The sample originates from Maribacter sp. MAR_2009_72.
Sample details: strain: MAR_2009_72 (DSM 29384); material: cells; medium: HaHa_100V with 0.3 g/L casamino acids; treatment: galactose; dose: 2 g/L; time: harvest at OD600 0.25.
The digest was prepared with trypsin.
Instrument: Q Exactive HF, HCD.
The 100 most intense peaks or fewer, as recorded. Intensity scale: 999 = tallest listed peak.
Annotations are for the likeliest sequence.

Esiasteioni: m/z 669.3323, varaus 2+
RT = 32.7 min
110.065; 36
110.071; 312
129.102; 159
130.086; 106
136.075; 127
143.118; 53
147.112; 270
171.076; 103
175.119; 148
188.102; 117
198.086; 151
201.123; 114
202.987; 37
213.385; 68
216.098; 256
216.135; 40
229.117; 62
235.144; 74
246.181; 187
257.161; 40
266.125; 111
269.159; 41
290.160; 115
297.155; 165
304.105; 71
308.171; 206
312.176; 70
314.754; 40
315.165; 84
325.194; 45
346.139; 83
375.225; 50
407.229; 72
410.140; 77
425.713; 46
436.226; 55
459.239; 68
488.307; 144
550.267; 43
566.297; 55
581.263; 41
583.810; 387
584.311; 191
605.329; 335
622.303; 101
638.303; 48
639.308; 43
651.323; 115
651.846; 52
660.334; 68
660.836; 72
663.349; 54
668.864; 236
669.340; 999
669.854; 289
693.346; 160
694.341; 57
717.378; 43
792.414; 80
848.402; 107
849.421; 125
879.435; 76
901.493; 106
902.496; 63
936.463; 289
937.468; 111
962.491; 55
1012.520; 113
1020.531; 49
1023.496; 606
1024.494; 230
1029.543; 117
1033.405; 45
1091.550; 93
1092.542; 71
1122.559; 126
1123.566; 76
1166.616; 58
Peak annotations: 175.119 [y1]; 312.176 [y2]; 459.239 [y3]; 622.303 [y4]; 693.346 [y5]; 792.414 [y6]; 879.435 [y7]; 936.463 [y8]; 1023.496 [y9]; 1122.559 [y10]; 216.098 [b2]; 315.165 [b3]; 198.086 [b2-H2O]; 297.155 [b3-H2O]; 188.102 [a2]; 660.334 [precursor-H2O^2+]; 110.071 [imm H]; 136.075 [imm Y]; 660.836 [precursor-H2O^2+ isotope]; 937.468 [y8 isotope]; 1024.494 [y9 isotope]; 1123.566 [y10 isotope]
Proposed peptides:
  NTVSGSVAYFHR [99%]
Mods: none
Molecular formula: C59H88N18O18
Intensity explained: 35%
Cleavages seen: 10 of 11
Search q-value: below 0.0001